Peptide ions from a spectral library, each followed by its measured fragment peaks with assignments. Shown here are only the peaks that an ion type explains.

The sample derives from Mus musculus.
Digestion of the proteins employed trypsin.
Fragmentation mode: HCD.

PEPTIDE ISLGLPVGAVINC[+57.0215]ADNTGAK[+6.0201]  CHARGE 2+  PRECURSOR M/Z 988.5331
169.1335, 43 (int(PV-CO))
171.1123, 11 (int(LG))
173.1284, 11 (a(2))
197.1283, 26 (int(PV))
201.1232, 34 (b(2))
228.1341, 13 (int(IN))
254.1497, 22 (int(PVG))
258.1447, 58 (int(SLG))
284.1964, 14 (int(LGL))
296.1968, 12 (b(3)-H2O)
325.1869, 45 (int(PVGA))
343.2338, 52 (a(4))
353.2177, 54 (b(4)-H2O)
371.2286, 100 (b(4))
424.2551, 42 (int(PVGAV))
456.3178, 35 (a(5))
484.3114, 11 (b(5))
496.2822, 24 (y(5))
537.3405, 16 (int(PVGAVI))
611.3080, 14 (y(6))
682.3459, 13 (y(7))
746.8796, 35 (y(15)++)
842.3731, 19 (y(8))
956.4193, 49 (y(9))
1069.5022, 51 (y(10))
1168.5715, 28 (y(11))
1296.6307, 53 (y(13))
1492.7506, 77 (y(15))
Assignment confidence: 99%

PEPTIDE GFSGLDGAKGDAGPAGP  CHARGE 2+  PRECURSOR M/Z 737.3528
116.0709, 69 (y(1))
120.0811, 29 (immonium F)
173.0922, 100 (y(2))
177.1023, 29 (a(2))
205.0972, 14 (b(2))
226.1187, 14 (y(3)-H2O)
257.1607, 10 (int(GAK))
283.1403, 9 (int(GPAG))
292.1297, 9 (b(3))
341.1820, 19 (y(4))
398.2035, 10 (y(5))
897.4415, 9 (y(11))
1012.4679, 11 (y(12))
1133.5245, 16 (b(13))
Assignment confidence: 99%

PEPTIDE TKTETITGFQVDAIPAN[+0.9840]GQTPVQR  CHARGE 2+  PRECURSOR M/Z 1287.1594
175.1183, 13 (y(1))
230.1491, 12 (b(2))
460.2384, 6 (b(4))
499.2970, 25 (y(4))
561.2865, 6 (b(5))
600.3441, 7 (y(5))
656.3591, 14 (b(6)-H2O)
674.3694, 11 (b(6))
757.4055, 6 (b(7)-H2O)
775.4164, 7 (b(7))
785.4235, 95 (y(7))
900.4500, 32 (y(8))
979.5057, 6 (b(9))
1051.5223, 7 (y(10)-NH3)
1068.5389, 100 (y(10))
1107.5642, 6 (b(10))
1108.5681, 6 (b(10) M+1)
1181.6243, 7 (y(11))
1182.6250, 9 (y(11) M+1)
1252.6598, 13 (y(12))
1253.6637, 15 (y(12) M+1)
1278.6537, 6 (p-NH3++)
1367.6858, 9 (y(13))
1368.6902, 13 (y(13) M+1)
1392.7001, 6 (b(13))
1393.7010, 7 (b(13) M+1)
1505.7793, 12 (b(14))
1506.7822, 21 (b(14) M+1)
Assignment confidence: 99%

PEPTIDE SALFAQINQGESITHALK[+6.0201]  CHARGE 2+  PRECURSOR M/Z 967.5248
101.0711, 24 (immonium Q)
110.0716, 27 (immonium H)
120.0810, 50 (immonium F)
131.0814, 15 (a(2))
135.1223, 26 (y(1)-H2O)
153.1327, 25 (y(1))
159.0765, 33 (b(2))
200.1026, 18 (int(AQ))
219.1126, 18 (int(FA))
254.1495, 18 (b(3)-H2O)
272.1598, 100 (b(3))
337.2531, 24 (y(3))
347.1702, 31 (int(FAQ))
419.2281, 29 (b(4))
472.2552, 25 (b(5)-H2O)
474.3136, 29 (y(4))
490.2663, 38 (b(5))
575.3585, 38 (y(5))
600.3138, 16 (b(6)-H2O)
618.3235, 23 (b(6))
775.4766, 20 (y(7))
961.5386, 44 (y(9))
1072.5725, 16 (y(10)-NH3)
1203.6410, 82 (y(11))
1316.7256, 43 (y(12))
1427.7505, 15 (y(13)-NH3)
1444.7794, 16 (y(13))
1515.8120, 26 (y(14))
Assignment confidence: 99%

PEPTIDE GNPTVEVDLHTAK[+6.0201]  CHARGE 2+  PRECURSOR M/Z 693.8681
110.0715, 31 (immonium H)
135.1224, 29 (y(1)-H2O)
153.1328, 21 (y(1))
155.0450, 28 (b(2)-NH3)
172.0715, 43 (b(2))
325.2172, 38 (y(3))
352.1609, 39 (b(4)-H2O)
353.1443, 22 (b(4)-NH3)
427.2181, 24 (int(PTVE))
462.2759, 40 (y(4))
575.3605, 53 (y(5))
599.3325, 19 (y(11)-H2O++)
608.3369, 75 (y(11)++)
690.3870, 40 (y(6))
789.4557, 49 (y(7))
900.4888, 28 (y(8)-H2O)
918.4976, 100 (y(8))
1017.5667, 69 (y(9))
1118.6132, 38 (y(10))
Assignment confidence: 99%